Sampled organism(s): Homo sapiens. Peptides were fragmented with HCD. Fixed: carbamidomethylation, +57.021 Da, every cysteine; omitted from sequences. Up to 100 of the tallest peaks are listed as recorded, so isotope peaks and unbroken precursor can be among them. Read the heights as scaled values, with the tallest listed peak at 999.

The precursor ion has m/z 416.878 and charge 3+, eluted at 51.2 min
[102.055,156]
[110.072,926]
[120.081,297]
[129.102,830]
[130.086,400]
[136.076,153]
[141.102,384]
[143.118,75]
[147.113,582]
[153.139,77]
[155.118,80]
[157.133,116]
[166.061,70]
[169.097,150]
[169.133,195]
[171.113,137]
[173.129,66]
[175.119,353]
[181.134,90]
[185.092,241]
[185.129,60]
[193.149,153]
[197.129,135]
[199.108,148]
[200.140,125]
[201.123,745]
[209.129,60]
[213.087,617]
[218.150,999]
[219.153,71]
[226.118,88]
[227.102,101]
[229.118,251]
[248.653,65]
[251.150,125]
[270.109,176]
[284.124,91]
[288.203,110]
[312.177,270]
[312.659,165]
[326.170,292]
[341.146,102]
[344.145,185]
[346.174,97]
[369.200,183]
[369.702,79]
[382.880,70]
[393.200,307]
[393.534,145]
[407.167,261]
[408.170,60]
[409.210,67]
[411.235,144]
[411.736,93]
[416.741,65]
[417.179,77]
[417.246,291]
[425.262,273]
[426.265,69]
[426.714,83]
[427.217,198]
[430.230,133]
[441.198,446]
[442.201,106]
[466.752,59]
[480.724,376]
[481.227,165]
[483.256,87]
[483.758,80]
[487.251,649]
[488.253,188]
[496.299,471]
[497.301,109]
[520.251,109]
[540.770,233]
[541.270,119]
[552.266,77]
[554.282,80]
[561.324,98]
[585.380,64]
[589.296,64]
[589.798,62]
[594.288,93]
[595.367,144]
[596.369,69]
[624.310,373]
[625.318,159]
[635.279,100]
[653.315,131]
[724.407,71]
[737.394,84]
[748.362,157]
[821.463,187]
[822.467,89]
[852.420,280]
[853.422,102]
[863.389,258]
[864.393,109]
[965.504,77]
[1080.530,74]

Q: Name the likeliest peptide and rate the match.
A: APDIDIHGPDAK
Certainty: very high
Not ruled out: none in contention

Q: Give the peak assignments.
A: 218.150 y2 | 110.072 immonium H | 129.102 y1-H2O | 201.123 y2-NH3 | 487.251 y5 | 147.113 y1 | 441.198 internal-PDID | 130.086 y1-NH3 | 141.102 a2 | 624.310 y6 | 393.200 y11+++ | 326.170 internal-PDI | 852.420 y8 | 407.167 internal-HGPD | 540.770 y10++ | 488.253 y5 M+1 | 344.145 internal-DID | 369.200 y7++ | 270.109 internal-GPD | 312.659 y6++ | 625.318 y6 M+1 | 169.097 b2 | 393.534 y11+++ M+1 | 430.230 y4 | 200.140 y2-H2O | 541.270 y10++ M+1 | 442.201 internal-PDID M+1 | 853.422 y8 M+1 | 341.146 internal-GPDA | 284.124 b3 | 483.256 y9++ | 737.394 y7 | 426.714 y8++ | 483.758 y9++ M+1 | 554.282 internal-PDIDI | 369.702 y7++ M+1 | 965.504 y9 | 1080.530 y10 | 219.153 y2 M+1 | 589.296 y11++ | 589.798 y11++ M+1 | 408.170 internal-HGPD M+1